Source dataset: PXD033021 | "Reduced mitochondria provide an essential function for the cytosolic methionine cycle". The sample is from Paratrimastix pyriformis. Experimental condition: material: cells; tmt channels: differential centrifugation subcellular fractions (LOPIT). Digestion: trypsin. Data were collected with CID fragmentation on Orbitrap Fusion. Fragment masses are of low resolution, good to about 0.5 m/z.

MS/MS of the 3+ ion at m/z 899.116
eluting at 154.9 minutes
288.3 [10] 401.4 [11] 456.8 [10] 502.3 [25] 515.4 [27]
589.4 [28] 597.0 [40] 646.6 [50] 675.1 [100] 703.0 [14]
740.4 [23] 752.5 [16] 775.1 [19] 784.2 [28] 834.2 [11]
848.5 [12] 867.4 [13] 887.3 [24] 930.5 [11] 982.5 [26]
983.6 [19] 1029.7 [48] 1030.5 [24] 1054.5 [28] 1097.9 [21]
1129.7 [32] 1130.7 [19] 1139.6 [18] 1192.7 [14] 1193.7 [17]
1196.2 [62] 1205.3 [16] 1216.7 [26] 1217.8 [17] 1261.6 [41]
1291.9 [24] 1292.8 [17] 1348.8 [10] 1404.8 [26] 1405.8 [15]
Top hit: [TMT6plex]-VMNTPTGVYVGMSFDDYSTLLR - confident, 99%
Modifications: a TMT 6/10/11-plex tag on the N-terminus; Elemental formula: C117[13C]4H188N27[15N]O37S2; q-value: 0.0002; Taxon: Paratrimastix pyriformis
Fragment ions: 288.3 y2, 401.4 y3, 502.3 y4, 515.4 b8^2+, 589.4 y5, 597.0 b9^2+, 646.6 b10^2+, 675.1 b11^2+, 703.0 y12^2+, 740.4 b12^2+, 752.5 y6 or y13^2+, 775.1 b13-H2O^2+, 784.2 b13^2+, 834.2 y14^2+, 848.5 b14-H2O^2+, 867.4 y7, 930.5 b7, 982.5 y8, 983.6 y8 iso1, 1029.7 b8, 1030.5 b8 iso1, 1054.5 b17^2+, 1097.9 b18^2+, 1129.7 y9, 1130.7 y9 iso1, 1192.7 b9, 1216.7 y10, 1217.8 y10 iso1, 1291.9 b10, 1292.8 b10 iso1, 1348.8 b11, 1404.8 y12, 1405.8 y12 iso1